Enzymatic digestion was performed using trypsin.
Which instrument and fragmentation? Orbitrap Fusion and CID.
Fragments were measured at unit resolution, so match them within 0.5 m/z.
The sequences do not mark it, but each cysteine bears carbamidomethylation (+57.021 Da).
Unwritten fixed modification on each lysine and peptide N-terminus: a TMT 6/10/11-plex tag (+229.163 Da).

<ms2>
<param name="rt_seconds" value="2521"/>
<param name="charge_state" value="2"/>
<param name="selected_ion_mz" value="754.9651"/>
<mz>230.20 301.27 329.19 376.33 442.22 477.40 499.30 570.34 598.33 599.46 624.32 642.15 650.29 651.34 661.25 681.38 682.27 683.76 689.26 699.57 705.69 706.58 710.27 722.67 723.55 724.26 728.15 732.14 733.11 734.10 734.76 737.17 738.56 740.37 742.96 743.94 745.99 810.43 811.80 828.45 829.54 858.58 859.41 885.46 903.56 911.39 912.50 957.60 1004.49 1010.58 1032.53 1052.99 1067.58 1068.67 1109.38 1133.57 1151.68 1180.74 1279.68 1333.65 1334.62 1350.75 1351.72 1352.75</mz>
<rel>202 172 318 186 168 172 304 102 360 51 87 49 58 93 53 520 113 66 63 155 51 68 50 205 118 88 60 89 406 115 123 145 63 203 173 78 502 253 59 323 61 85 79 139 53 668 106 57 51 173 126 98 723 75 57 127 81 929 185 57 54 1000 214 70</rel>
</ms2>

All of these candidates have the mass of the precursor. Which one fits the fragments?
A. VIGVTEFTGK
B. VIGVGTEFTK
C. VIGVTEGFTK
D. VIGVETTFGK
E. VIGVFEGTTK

It is C, VIGVTEGFTK. Totals of matched b and y ions: 14 for A, 14 for B, 18 for C, 12 for D and 12 for E.

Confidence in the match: confident, 99%
Matched peaks:
mz,ion
1180.74,y9
1067.58,y8
911.39,y6
681.38,y4
745.99,p-18(2+)
598.33,b4
828.45,b6
329.19,b1
499.30,b3
810.43,y5
376.33,y1
1010.58,y7
301.27,a1
477.40,y2
442.22,b2
699.57,b5
885.46,b7
1133.57,b9
1032.53,b8
682.27,y4 iso1
912.50,y6 iso1
570.34,a4
624.32,y3
1068.67,y8 iso1
829.54,b6 iso1
1004.49,a8
599.46,b4 iso1